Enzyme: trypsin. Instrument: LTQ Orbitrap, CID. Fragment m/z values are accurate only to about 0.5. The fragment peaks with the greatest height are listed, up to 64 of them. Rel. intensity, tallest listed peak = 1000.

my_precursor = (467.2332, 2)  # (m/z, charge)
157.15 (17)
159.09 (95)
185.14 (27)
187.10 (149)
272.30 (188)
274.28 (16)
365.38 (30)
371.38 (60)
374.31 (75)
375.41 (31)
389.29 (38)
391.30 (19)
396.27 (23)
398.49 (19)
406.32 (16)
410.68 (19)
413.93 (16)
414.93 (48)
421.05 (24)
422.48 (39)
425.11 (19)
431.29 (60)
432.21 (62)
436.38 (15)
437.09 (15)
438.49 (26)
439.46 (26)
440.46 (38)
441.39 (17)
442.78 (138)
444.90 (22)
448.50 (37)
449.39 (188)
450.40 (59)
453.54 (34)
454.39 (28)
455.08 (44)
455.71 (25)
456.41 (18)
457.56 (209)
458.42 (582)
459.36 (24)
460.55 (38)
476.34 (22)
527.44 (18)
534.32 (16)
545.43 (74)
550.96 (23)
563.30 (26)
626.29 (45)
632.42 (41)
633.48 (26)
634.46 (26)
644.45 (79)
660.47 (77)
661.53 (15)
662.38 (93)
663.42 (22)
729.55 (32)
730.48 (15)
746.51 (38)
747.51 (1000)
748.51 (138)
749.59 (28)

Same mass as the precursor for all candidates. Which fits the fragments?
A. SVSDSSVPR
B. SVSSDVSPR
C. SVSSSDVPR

Answer: A

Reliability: almost certain, 99%
Annotated peaks: y2 272.30, y3 371.38, y6 660.47, y7 747.51, y7²⁺ 374.31, b2 187.10, b4 389.29, b5 476.34, b6 563.30, b7 662.38, y4-H2O 440.46, y7-H2O 729.55, b7-H2O 644.45, a2 159.09, a7 634.46, y6 13C 661.53, b7 13C 663.42, y7 13C 748.51